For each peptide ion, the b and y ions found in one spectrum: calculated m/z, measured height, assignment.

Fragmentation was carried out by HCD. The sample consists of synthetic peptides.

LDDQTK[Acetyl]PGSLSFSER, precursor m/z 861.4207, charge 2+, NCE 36
175.1190|10 "y1";
229.1183|7 "b2";
304.1616|2 "y2";
344.1452|7 "b3";
391.1936|3 "y3";
472.2038|3 "b4";
538.2620|3 "y4";
573.2515|3 "b5";
625.2940|7 "y5";
738.3781|4 "y6";
825.4101|3 "y7";
882.4316|6 "y8";
979.4843|100 "y9";
1149.5898|11 "y10";
1250.6376|7 "y11"

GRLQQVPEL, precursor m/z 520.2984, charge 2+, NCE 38
132.1019|13 "y1";
214.1299|5 "b2";
228.1399|6 "b4++";
261.1445|10 "y2";
292.1692|7 "b5++";
327.2139|6 "b3";
341.7034|2 "b6++";
358.1973|63 "y3";
455.2725|28 "b4";
457.2657|2 "y4";
583.3311|100 "b5";
682.3995|61 "b6";
908.4948|13 "b8"

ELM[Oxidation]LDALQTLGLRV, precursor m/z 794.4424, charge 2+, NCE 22
243.1339|5 "b2";
274.1874|60 "y2";
387.2714|17 "y3";
390.1693|32 "b3";
444.2929|100 "y4";
503.2534|10 "b4";
557.3770|25 "y5";
618.2803|8 "b5";
658.4246|46 "y6";
673.3790|6 "y12++";
689.3174|20 "b6";
735.9029|4 "b13++";
786.4832|62 "y7";
802.4015|16 "b7";
899.5673|29 "y8";
930.4601|7 "b8";
970.6044|21 "y9";
1031.5078|4 "b9";
1085.6313|28 "y10";
1144.5918|4 "b10";
1198.7155|13 "y11";
1314.6974|3 "b12"

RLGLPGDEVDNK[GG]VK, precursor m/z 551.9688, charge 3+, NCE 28
147.1128|12 "y1";
246.1812|11 "y2";
269.1790|1 "b5++";
270.1924|2 "b2";
301.6847|1 "y4++";
327.2139|4 "b3";
355.2032|5 "b7++";
359.1981|3 "y5++";
408.7323|9 "y6++";
419.7245|8 "b8++";
440.2980|98 "b4";
469.2587|2 "b9++";
488.3191|8 "y3";
530.7671|2 "y8++";
594.3722|19 "b6";
602.3621|23 "y4";
607.8042|16 "y10++";
704.8626|4 "b12++";
709.3992|51 "b7";
717.3890|100 "y5";
754.3968|3 "b13++";
816.4574|31 "y6";
838.4418|85 "b8";
937.5101|6 "b9";
945.5000|8 "y7";
1052.5371|4 "b10";
1060.5270|3 "y8";
1117.5483|5 "y9"

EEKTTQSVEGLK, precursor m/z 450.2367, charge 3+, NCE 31
147.1128|35 "y1";
159.1128|14 "y3++";
259.0925|2 "b2";
260.1969|10 "y2";
273.1683|4 "y5++";
316.6843|2 "y6++";
317.2183|54 "y3";
387.1874|2 "b3";
402.6903|2 "b7++";
446.2609|94 "y4";
488.2351|2 "b4";
545.3293|42 "y5";
545.8088|8 "y10++";
610.3301|2 "y11++";
632.3614|100 "y6";
760.4199|6 "y7";
804.3734|1 "b7";
861.4677|3 "y8";
962.5153|4 "y9"

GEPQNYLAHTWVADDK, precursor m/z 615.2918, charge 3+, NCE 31
147.1128|44 "y1";
187.0713|47 "b2";
262.1397|100 "y2";
284.1241|2 "b3";
377.1667|19 "y3";
448.2038|33 "y4";
486.2327|15 "y8++";
521.7513|7 "y9++";
547.2722|73 "y5";
556.2620|11 "b10++";
578.2933|11 "y10++";
659.8250|11 "y11++";
698.8359|24 "b12++";
716.8464|34 "y12++";
733.3515|30 "y6";
734.3544|11 "b13++";
780.8757|16 "y13++";
829.4021|48 "y14++";
834.3992|43 "y7";
873.4101|3 "b8";
971.4581|23 "y8";
1042.4952|26 "y9";
1111.5167|5 "b10";
1155.5793|13 "y10";
1396.6644|5 "b12";
1432.6855|8 "y12"

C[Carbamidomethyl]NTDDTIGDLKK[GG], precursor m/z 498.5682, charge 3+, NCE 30
261.1557|13 "y1";
275.0808|18 "b2";
309.1845|12 "y4++";
337.6952|3 "y5++";
376.1285|11 "b3";
389.2507|18 "y2";
394.2372|2 "y6++";
491.1555|12 "b4";
502.3347|29 "y3";
606.1824|27 "b5";
610.3119|1 "y10++";
617.3617|60 "y4";
674.3832|100 "y5";
707.2301|37 "b6";
787.4672|9 "y6"

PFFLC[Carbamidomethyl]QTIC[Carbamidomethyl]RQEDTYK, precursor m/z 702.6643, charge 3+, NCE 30
147.1128|12 "y1";
245.1284|45 "b2";
310.1761|9 "y2";
392.1969|21 "b3";
411.2238|19 "y3";
505.2809|4 "b4";
526.2507|5 "y4";
550.2455|2 "y8++";
606.7875|1 "y9++";
655.2933|2 "y5";
657.3113|4 "y10++";
665.3116|2 "b5";
721.3406|7 "y11++";
783.3519|1 "y6";
790.8710|1 "b12++";
801.3560|39 "y12++";
848.3845|5 "b13++";
857.8980|39 "y13++";
898.9084|2 "b14++";
931.4322|100 "y14++";
939.4531|2 "y7";
1004.9664|44 "y15++";
1099.4836|3 "y8";
1212.5677|2 "y9";
1313.6155|2 "y10"

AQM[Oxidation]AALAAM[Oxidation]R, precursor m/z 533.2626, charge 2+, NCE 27
175.1190|8 "y1";
200.1030|77 "b2";
289.1600|3 "y5++";
322.1544|5 "y2";
347.1384|29 "b3";
393.1915|24 "y3";
418.1755|16 "b4";
433.7148|37 "y8++";
464.2286|51 "y4";
489.2126|19 "b5";
497.7440|11 "y9++";
577.3126|55 "y5";
602.2966|7 "b6";
648.3497|57 "y6";
673.3338|5 "b7";
719.3868|70 "y7";
866.4222|100 "y8";
891.4063|3 "b9"

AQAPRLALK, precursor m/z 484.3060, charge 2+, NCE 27
147.1128|45 "y1";
200.1030|71 "b2";
260.1969|14 "y2";
271.1401|22 "b3";
319.1927|1 "b6++";
331.2340|3 "y3";
349.2396|4 "y6++";
354.7112|7 "b7++";
384.7581|23 "y7++";
411.2532|3 "b8++";
444.3181|1 "y4";
448.7874|24 "y8++";
524.2939|2 "b5";
600.4191|2 "y5";
637.3780|4 "b6";
697.4719|71 "y6";
708.4152|35 "b7";
768.5090|100 "y7";
821.4992|77 "b8";
896.5676|2 "y8"